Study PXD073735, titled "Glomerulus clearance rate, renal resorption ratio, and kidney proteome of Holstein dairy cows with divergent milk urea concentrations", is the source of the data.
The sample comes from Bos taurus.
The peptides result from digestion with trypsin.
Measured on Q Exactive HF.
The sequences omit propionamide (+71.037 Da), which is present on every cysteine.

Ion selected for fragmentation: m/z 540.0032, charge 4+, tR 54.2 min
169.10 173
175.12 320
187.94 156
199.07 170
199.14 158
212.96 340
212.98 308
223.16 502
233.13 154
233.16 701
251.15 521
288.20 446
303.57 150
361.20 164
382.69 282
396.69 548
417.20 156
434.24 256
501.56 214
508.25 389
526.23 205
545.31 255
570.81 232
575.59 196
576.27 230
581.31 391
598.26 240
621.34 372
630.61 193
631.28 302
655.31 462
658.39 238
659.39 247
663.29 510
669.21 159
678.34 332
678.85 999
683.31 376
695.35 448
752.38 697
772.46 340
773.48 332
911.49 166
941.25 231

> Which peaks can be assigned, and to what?
434.24 → y(3)
581.31 → y(4)
695.35 → y(5)
576.27 → y(9)^2+
683.31 → y(11)^2+
501.56 → y(12)^3+
251.15 → b(2)
508.25 → b(4)
655.31 → b(5)
396.69 → b(6)^2+
663.29 → b(11)^2+
526.23 → b(13)^3+
233.13 → b(2)-H2O
361.20 → b(3)-H2O
223.16 → a(2)

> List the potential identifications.
1) HLQEFHVN(deam)GFDHNFCLK - 95%

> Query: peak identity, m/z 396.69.
The ion at m/z 396.69 is b(6)^2+, corresponding to the first 6 residues (HLQEFH), charge 2+.

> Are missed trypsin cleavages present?
No.

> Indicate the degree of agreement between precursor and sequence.
The theoretical value, m/z 540.0047, yields a relative error of -2.8 ppm.